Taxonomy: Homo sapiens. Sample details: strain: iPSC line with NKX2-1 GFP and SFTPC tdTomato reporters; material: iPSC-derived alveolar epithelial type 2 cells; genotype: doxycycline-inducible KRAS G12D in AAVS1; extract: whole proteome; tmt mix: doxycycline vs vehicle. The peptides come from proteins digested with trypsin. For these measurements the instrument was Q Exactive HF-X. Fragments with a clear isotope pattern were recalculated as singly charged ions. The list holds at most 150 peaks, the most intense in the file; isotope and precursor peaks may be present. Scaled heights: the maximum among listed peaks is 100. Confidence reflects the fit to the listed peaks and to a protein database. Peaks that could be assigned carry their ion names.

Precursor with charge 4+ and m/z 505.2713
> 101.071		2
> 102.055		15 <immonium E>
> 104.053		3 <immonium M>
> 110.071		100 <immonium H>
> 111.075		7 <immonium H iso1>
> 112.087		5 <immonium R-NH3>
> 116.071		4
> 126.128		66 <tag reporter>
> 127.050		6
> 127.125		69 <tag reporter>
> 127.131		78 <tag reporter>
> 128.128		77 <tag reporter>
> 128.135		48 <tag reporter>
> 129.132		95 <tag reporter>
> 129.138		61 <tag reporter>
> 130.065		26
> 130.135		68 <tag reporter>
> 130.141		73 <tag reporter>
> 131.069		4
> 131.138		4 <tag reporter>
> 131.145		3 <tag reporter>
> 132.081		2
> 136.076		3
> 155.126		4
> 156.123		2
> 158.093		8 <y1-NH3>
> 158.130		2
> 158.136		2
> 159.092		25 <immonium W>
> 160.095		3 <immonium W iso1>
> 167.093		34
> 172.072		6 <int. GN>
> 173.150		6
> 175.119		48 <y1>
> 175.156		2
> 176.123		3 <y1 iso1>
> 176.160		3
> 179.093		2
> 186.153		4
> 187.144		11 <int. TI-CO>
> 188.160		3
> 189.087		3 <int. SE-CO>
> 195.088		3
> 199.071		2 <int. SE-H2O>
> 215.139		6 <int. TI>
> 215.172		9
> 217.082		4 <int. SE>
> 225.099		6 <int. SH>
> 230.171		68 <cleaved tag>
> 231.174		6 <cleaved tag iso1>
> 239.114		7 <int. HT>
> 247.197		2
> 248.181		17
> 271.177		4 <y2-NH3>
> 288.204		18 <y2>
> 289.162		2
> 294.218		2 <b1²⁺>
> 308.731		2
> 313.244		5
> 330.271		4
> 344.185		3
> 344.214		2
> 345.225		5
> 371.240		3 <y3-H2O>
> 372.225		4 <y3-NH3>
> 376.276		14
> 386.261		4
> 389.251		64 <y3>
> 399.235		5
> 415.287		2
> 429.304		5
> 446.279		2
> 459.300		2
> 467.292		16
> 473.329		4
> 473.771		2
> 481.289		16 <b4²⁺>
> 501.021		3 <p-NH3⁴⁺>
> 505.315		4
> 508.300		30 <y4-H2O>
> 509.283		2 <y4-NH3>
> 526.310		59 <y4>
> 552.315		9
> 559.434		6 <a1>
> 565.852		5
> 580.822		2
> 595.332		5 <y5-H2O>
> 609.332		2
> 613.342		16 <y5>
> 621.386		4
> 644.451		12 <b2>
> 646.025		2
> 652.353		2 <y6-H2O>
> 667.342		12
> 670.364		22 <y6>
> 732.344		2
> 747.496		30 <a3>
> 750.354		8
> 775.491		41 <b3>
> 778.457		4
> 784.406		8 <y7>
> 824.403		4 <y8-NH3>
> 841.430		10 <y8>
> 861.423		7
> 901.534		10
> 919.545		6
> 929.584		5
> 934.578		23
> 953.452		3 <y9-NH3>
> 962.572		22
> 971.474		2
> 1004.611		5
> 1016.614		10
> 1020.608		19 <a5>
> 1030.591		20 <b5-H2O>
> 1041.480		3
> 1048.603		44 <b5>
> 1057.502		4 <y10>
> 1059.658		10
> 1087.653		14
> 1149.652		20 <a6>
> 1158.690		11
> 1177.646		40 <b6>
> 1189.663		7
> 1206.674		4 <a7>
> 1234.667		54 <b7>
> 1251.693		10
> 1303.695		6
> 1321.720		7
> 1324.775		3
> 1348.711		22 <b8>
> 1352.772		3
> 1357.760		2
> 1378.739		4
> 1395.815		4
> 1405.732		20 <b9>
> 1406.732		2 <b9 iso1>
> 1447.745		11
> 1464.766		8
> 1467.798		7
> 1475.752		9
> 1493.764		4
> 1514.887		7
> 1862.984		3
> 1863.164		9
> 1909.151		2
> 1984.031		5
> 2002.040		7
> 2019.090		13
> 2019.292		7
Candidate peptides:
  [+229.1629]-K[+229.1629]GMWSEGNGSHTIR | 99%
Modifications: a TMT 6/10/11-plex tag on the N-terminus and a TMT 6/10/11-plex tag on K1
Calculated mass: 2017.0569 Da
Precursor error: -0.4 ppm
Explained intensity: 75%
Observed mass: 2017.056 Da
Order not shown by the fragments: none